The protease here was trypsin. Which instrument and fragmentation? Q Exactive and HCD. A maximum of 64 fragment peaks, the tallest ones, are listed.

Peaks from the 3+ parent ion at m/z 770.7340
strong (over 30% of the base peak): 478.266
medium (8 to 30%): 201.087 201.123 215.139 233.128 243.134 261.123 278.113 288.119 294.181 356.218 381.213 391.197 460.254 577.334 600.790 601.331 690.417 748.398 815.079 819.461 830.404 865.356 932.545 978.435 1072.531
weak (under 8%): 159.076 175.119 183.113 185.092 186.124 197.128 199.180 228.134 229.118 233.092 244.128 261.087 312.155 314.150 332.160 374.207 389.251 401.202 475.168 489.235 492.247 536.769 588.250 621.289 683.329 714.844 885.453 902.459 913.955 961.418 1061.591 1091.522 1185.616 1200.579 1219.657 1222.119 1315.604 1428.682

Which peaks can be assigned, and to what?
y2+ +FK = 294.18, y3+ +S = 381.21, y4+ +P = 478.27, y5+ +V = 577.33, y6+ +L = 690.42, y7+ +E = 819.46, y8+ +L = 932.55, y9+ +E = 1061.59, y11+ +SA = 1219.66, b2+ +YN = 278.11, b3+ +I = 391.20, b4+ +T = 492.25, b5+ +E = 621.29, b7+ +ED = 865.36, b8+ +L = 978.44, b9+ +L = 1091.52, y4-H2O+ = 460.25, y11-H2O++ = 601.33, b2-NH3+ = 261.09, b8-NH3+ = 961.42, int(SA) = 159.08, int(LS-H2O) = 183.11, int(PS) = 185.09, int(VP) = 197.13, int(AE) = 201.09, int(LS) = 201.12, int(IT) = 215.14, int(NI) = 228.13, int(DL) = 229.12, int(EL) = 243.13, int(SAE) = 288.12, int(PSF-H2O) = 314.15, int(PSF) = 332.16, int(LEL) = 356.22, int(LSAE) = 401.20, int(TEED) = 475.17

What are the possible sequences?
- YNITEEDLLSAELELVPSFK - 99%

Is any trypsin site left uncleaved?
No missed cleavages.